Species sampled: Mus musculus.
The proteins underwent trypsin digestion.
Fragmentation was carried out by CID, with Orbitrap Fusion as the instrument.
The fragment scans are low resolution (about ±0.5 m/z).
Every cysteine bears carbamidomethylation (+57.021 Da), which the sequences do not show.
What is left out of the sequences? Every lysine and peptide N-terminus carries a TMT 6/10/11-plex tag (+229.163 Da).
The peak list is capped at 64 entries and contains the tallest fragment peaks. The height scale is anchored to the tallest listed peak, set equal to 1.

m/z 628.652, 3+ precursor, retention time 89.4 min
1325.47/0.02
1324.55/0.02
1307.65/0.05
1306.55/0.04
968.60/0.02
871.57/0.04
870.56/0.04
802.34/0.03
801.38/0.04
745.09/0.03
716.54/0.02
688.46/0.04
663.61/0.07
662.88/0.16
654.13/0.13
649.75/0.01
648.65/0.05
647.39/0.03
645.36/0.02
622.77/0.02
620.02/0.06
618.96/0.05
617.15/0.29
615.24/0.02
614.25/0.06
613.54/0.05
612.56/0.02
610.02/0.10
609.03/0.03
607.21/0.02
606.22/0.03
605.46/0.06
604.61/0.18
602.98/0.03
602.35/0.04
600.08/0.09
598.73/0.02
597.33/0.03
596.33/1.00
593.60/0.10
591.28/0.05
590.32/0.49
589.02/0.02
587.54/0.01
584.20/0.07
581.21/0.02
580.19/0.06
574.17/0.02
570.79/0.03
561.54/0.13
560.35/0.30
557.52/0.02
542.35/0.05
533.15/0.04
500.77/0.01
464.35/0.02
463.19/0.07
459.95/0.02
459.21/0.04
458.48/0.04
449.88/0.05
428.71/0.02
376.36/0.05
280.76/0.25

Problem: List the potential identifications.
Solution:
1. TEEVLS[+79.9663]PDGSPSK - 0.99

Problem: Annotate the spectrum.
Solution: 280.76 = y3++; 376.36 = y1; 463.19 = y2; 464.35 = y2 iso1; 560.35 = y3; 561.54 = y3 iso1; 596.33 = parent-H3PO4+++; 598.73 = y9++; 622.77 = parent-H2O+++; 647.39 = y4; 648.65 = y10++; 654.13 = b10-H2O++; 688.46 = b4; 801.38 = b5; 870.56 = b6-H3PO4; 1306.55 = b10-H2O; 1324.55 = b10; 1325.47 = b10 iso1

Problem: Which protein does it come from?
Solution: Gamma-adducin (Add3, Q9QYB5), residues 668 to 680.

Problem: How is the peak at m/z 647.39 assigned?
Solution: m/z 647.39 is y4: the last 4 residues (SPSK), charge 1+.

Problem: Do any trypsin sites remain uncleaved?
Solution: There are none.